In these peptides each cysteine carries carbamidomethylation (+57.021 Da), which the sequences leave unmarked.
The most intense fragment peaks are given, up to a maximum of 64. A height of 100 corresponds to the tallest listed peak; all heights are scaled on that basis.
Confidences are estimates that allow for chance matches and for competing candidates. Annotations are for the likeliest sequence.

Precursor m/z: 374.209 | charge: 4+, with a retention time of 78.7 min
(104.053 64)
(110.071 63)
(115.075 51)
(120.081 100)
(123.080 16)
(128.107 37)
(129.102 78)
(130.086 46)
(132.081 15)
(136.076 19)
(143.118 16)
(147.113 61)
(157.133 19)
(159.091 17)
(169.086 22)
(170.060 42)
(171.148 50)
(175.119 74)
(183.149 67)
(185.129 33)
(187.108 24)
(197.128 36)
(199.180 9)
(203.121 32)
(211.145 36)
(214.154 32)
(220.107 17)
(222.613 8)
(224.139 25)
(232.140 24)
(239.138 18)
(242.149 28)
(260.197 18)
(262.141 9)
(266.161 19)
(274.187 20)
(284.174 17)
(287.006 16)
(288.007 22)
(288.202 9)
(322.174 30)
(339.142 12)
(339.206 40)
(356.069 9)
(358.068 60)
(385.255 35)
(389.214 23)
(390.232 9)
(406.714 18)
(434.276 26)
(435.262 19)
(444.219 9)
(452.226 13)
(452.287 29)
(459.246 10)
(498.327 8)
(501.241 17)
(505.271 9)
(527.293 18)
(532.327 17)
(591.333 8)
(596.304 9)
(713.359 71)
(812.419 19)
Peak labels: y1 +K at 147.11 | y2 +D at 262.14 | y3 +K at 390.23 | y4 +H at 527.29 | y6 +GE at 713.36 | y7 +V at 812.42 | y7^2+ at 406.71 | b2 +QL at 242.15 | b3 +P at 339.21 | b4 +L at 452.29 | y1-H2O at 129.10 | y1-NH3 at 130.09 | y3-NH3^2+ at 187.11 | b2-H2O at 224.14 | b3-NH3 at 322.17 | b4-H2O at 434.28 | b4-NH3 at 435.26 | a2 at 214.15 | internal-GEHK at 452.23 | Imm-M at 104.05 | Imm-H at 110.07
Sequences that fit:
- QLPLMVVGEHKDK	secure
Formula: C66H112N18O19S
Monoisotopic mass: 1492.8072 Da
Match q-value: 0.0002
Precursor neutral mass: 1492.807 Da
Stretches of unproven order: Q1-L2, M5-V6, G8-E9

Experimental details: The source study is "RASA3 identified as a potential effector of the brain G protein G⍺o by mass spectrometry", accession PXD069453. In terms of species, the sample is from Mus musculus. The protease used was trypsin. Tandem mass spectra were obtained on Q Exactive Plus.